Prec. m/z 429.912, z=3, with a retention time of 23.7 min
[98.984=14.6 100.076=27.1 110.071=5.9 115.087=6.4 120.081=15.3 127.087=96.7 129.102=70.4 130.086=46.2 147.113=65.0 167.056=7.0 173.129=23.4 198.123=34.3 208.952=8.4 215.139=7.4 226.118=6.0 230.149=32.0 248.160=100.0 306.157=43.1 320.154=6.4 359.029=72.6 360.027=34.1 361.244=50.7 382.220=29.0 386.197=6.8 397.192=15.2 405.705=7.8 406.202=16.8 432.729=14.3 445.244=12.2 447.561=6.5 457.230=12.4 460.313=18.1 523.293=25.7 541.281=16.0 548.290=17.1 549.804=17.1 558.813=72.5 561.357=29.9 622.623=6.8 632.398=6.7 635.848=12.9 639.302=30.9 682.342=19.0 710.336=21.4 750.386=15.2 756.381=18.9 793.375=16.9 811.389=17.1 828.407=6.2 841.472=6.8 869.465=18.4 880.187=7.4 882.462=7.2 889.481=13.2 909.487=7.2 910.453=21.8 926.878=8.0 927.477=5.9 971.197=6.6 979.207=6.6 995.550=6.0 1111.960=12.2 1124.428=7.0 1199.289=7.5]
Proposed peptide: [Carbamyl]-KARPC[Carbamidomethyl]ATVITK (75%) or K[Carbamyl]ARPC[Carbamidomethyl]ATVITK (15%)
The peaks do not settle the modification site.
Source protein: Alpha-2-macroglobulin (DPMN_107739, A0A9D4K7I7) | Residues: 306-316 | Organism: Dreissena polymorpha | Observed mass: 1286.714 Da
Annotation, taking the likeliest candidate:
ion	m/z
y1-H2O+	129.102
y1-NH3+	130.086
y1+	147.113
IT internal	215.139
b2-NH3+	226.118
y2-H2O+	230.149
y2+	248.160
b5-NH3++	320.154
y3+	361.244
b3-NH3+	382.220
b7-H2O++	405.705
b7-NH3++	406.202
y8++	445.244
y4+	460.313
y9++	523.293
y10-H2O++	549.804
y10++	558.813
y5+	561.357
y6+	632.398
b5-NH3+	639.302
b6-NH3+	710.336
b7-NH3+	811.389
b7+	828.407
y8+	889.481
b8-NH3+	910.453
b8+	927.477

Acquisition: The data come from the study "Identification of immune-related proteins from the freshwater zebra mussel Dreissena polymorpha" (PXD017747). The biological source of the sample is Dreissena polymorpha. The protease used was trypsin. Mass spectrometer: Q Exactive HF.